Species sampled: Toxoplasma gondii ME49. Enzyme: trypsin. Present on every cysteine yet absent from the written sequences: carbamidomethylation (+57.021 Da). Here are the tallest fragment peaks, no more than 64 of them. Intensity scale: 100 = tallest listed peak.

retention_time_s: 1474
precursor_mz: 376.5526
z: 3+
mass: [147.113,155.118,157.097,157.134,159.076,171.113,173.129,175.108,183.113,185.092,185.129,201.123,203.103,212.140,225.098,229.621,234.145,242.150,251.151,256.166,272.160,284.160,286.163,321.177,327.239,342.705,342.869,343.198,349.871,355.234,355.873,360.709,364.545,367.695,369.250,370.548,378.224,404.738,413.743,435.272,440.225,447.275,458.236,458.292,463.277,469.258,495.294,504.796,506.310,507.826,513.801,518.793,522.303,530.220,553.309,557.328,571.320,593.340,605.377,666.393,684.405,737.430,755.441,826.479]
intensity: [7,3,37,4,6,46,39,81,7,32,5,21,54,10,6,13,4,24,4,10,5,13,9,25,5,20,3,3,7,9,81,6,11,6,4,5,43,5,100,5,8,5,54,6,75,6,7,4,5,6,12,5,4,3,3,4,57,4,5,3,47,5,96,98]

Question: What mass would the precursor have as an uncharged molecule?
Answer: 1126.636 Da, which is the difference m/z − 1.00728 multiplied by 3.

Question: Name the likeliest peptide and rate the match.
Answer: TTVAALIHSSK
P(correct): 0.99

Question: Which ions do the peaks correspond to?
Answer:
147.113: y_1
157.134: int(AL-CO)
171.113: int(VA)
173.129: int(TV-CO)
175.108: a_2
183.113: int(TV-H2O)
185.092: b_2-H2O
185.129: int(AL)
201.123: int(TV)
203.103: b_2
225.098: int(HS)
229.621: y_4(2+)
234.145: y_2
242.150: int(VAA)
251.151: int(IH)
256.166: int(AAL)
272.160: int(TVA)
284.160: b_3-H2O
286.163: y_5(2+)
321.177: y_3
342.705: y_6(2+)
342.869: y_10(3+)
343.198: int(TVAA)
355.234: int(VAAL)
369.250: int(AALI)
370.548: parent-H2O(3+)
378.224: y_7(2+)
404.738: y_8-H2O(2+)
413.743: y_8(2+)
435.272: int(ALIH)
440.225: y_4-H2O
458.236: y_4
463.277: y_9(2+)
504.796: y_10-H2O(2+)
513.801: y_10(2+)
553.309: y_5-H2O
557.328: b_6
571.320: y_5
666.393: y_6-H2O
684.405: y_6
737.430: y_7-H2O
755.441: y_7
826.479: y_8